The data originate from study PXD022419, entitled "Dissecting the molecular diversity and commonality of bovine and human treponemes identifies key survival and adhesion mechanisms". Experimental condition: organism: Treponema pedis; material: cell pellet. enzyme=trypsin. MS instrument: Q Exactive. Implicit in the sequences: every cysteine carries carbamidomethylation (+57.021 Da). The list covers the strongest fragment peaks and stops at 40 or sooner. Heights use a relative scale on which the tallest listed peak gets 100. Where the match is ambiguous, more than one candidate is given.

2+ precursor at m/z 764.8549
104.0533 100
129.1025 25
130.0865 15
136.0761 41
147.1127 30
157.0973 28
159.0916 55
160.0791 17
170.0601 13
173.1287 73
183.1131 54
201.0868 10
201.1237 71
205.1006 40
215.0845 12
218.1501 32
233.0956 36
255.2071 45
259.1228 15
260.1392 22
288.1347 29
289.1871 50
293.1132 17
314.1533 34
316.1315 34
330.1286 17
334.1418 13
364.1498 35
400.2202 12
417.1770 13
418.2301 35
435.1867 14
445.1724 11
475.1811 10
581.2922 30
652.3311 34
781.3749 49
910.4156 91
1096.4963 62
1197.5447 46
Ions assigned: 104.05 -> immonium M; 129.10 -> y1-H2O; 130.09 -> y1-NH3; 136.08 -> immonium Y; 147.11 -> y1; 159.09 -> immonium W; 173.13 -> a2; 183.11 -> b2-H2O; 201.09 -> int EA; 201.12 -> b2; 205.10 -> int TM-CO; 215.08 -> int TM-H2O; 218.15 -> y2; 233.10 -> int TM; 260.14 -> int TW-CO; 288.13 -> int TW; 289.19 -> y3; 293.11 -> int YE; 314.15 -> b3-H2O; 316.13 -> int WE; 330.13 -> int EEA; 334.14 -> int TMT; 364.15 -> int EAY; 400.22 -> y4-H2O; 417.18 -> int TWE; 418.23 -> y4; 435.19 -> int AYEA; 445.17 -> int WEE; 581.29 -> y5; 652.33 -> y6; 781.37 -> y7; 910.42 -> y8; 1096.50 -> y9; 1197.54 -> y10
Suggested sequence: VTMTWEEAYEAAK
Estimated confidence: near certain
Runners-up: none
Elemental formula: C68H101N15O23S; Theoretical neutral mass: 1527.6915 Da; Intensity explained: 91%; Bond coverage: 11 of 12; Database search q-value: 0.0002; Neutral mass: 1527.695 Da; Residues the ladder does not order: V1-T2